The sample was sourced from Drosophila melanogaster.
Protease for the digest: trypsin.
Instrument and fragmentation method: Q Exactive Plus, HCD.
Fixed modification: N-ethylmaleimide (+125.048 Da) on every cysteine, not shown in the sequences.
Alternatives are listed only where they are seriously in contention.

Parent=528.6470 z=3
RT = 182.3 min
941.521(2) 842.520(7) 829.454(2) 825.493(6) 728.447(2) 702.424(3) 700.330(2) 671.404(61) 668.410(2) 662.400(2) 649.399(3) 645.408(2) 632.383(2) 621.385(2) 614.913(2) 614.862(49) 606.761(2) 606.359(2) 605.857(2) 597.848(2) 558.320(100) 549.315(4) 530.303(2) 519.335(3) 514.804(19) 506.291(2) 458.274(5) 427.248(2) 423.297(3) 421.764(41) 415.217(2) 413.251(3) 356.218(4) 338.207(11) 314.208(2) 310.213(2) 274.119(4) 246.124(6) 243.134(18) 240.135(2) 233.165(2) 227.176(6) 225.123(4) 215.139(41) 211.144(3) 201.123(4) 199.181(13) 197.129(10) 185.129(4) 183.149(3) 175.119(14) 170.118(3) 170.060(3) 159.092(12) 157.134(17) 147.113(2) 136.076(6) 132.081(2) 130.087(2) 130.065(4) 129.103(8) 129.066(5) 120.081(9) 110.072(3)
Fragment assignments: 175.119 -> y1 +R, 632.383 -> y5, 842.520 -> y7 +PL, 421.764 -> y7 2+, 514.804 -> y8 2+ +W, 558.320 -> y9 2+ +S, 614.862 -> y10 2+ +I, 671.404 -> y11 2+ +L, 243.134 -> b2 +EI, 356.218 -> b3 +L, 728.447 -> y6-NH3, 825.493 -> y7-NH3, 413.251 -> y7-NH3 2+, 506.291 -> y8-NH3 2+, 549.315 -> y9-H2O 2+, 605.857 -> y10-H2O 2+, 662.400 -> y11-H2O 2+, 225.123 -> b2-H2O, 338.207 -> b3-H2O, 215.139 -> a2, 183.149 -> int(PL-CO), 199.181 -> int(IL-CO), 201.123 -> int(IS), 211.144 -> int(PL), 227.176 -> int(IL), 246.124 -> int(SW-CO), 274.119 -> int(SW), 314.208 -> int(LIS), 458.274 -> int(TTVR), 668.410 -> int(PLTTVR), 159.092 -> imm W, 606.359 -> y10-H2O 2+ isotope
Match: EILISWPLTTVRR
Match confidence: high, 99%
Modified residues: none
Elemental formula: C73H122N20O19
Theoretical neutral mass: 1582.9195 Da
Intensity explained: 80%
Cleavages seen: 7 of 12
Residues the ladder does not order: E1-I2, P7-L8, T9-R12